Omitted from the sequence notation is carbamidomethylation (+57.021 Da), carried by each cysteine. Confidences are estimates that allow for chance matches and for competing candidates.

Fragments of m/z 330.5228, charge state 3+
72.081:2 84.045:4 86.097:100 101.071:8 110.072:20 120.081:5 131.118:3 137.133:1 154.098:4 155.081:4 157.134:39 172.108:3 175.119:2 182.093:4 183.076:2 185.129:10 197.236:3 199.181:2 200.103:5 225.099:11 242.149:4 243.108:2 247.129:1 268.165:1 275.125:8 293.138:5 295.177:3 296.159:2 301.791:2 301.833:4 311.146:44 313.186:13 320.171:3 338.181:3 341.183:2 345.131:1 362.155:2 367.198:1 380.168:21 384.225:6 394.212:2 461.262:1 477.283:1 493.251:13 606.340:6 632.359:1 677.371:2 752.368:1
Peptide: ALQALISHH
Match confidence: 99%
Mods: none
Formula: C44H72N14O12
Mass error: +1.2 ppm
Backbone bonds with an ion: 6 of 8
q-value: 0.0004
Source protein: Myb/SANT-like domain-containing protein (SMACR_05640, A0A8S8ZQH6)
Location: 64-72
Observed mass: 988.547 Da
Order not shown by the fragments: A1-L2
Assigned peaks:
72.081 2 ?
84.045 4 imm Q-NH3
86.097 100 imm L/I
101.071 8 imm Q
110.072 20 imm H
120.081 5 ?
131.118 3 ?
137.133 1 ?
154.098 4 ?
155.081 4 ?
157.134 39 a2
172.108 3 int QA-CO
175.119 2 ?
182.093 4 ?
183.076 2 ?
185.129 10 b2
197.236 3 ?
199.181 2 ?
200.103 5 int QA
225.099 11 int SH
242.149 4 int LQ
243.108 2 ?
247.129 1 y4 2+
268.165 1 ?
275.125 8 y2-H2O
293.138 5 y2
295.177 3 b3-H2O
296.159 2 b3-NH3
301.791 2 ?
301.833 4 ?
311.146 44 ?
313.186 13 b3
320.171 3 int ISH-H2O
338.181 3 int ISH
341.183 2 ?
345.131 1 ?
362.155 2 y3-H2O
367.198 1 b4-NH3
380.168 21 y3
384.225 6 b4
394.212 2 y7-H2O 2+
461.262 1 ?
477.283 1 ?
493.251 13 y4
606.340 6 y5
632.359 1 ?
677.371 2 y6
752.368 1 ?

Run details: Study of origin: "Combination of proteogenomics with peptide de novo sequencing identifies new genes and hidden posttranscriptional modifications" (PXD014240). The biological material was derived from Sordaria macrospora. Sample details: strain: R19027 (wild type); genotype: wild type; genome: PRJNA391581; material: mycelium; time: 7 days; medium: BMM liquid medium; method: trypsin digestion, pH 8. The digestion used trypsin.